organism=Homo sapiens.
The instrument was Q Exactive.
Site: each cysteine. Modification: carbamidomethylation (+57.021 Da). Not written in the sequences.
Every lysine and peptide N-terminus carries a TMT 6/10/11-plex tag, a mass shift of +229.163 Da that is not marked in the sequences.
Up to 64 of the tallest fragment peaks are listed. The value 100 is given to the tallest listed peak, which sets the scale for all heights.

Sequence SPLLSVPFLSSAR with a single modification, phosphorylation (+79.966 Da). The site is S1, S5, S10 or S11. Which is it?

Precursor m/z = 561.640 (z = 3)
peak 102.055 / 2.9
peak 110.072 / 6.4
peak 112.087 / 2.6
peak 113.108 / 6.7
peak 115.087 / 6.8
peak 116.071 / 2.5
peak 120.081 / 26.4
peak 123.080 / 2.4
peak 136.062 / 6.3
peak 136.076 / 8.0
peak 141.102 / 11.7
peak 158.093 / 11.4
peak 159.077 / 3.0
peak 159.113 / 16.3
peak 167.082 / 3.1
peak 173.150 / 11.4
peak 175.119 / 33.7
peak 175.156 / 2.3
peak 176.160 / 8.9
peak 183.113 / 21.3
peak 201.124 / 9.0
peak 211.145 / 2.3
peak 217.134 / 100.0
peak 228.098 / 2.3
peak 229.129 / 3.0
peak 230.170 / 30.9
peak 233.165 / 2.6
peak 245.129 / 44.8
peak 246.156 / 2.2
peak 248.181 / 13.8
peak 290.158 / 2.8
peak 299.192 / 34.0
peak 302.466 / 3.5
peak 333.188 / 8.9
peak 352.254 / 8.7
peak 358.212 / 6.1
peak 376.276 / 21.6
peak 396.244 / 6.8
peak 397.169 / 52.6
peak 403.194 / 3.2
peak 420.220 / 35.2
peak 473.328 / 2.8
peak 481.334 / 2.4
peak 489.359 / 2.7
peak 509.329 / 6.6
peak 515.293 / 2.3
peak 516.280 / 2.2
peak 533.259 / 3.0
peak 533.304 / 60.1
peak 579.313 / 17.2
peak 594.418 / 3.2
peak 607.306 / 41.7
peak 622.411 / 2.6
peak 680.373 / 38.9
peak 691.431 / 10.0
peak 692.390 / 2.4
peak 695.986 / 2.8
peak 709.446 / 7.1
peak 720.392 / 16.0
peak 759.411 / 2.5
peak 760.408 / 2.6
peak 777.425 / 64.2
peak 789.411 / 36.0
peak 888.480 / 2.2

It is on S1, making the peptide S[Phospho]PLLSVPFLSSAR. S1, not S5, is consistent with b1 at 397.169, b3 at 607.306 and b4 at 720.392. The site that agrees with b1 at 397.169, y5 at 533.304 and y7 at 777.425 is S1 and not S10. S1 fits b1 at 397.169, y5 at 533.304 and y7 at 777.425; the alternative, S11, fails to.

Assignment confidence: 0.99
Marked peaks:
217.134,int PF-CO
777.425,y7
533.304,y5
397.169,b1
245.129,int PF
607.306,b3
680.373,y6
789.411,b5-H2O
420.220,y4
175.119,y1
230.170,cleaved tag
120.081,imm. F
183.113,int LS-H2O
579.313,a3
720.392,b4
158.093,y1-NH3
201.124,int LS
333.188,y3
709.446,b5-H3PO4
396.244,b2-H3PO4
509.329,b3-H3PO4
358.212,int PFL
403.194,y4-NH3
159.077,int SA
229.129,y2-NH3
622.411,b4-H3PO4
112.087,imm. R-NH3
759.411,y7-H2O
692.390,a4
515.293,y5-H2O
211.145,int PL
516.280,y5-NH3
246.156,y2
888.480,b6-H2O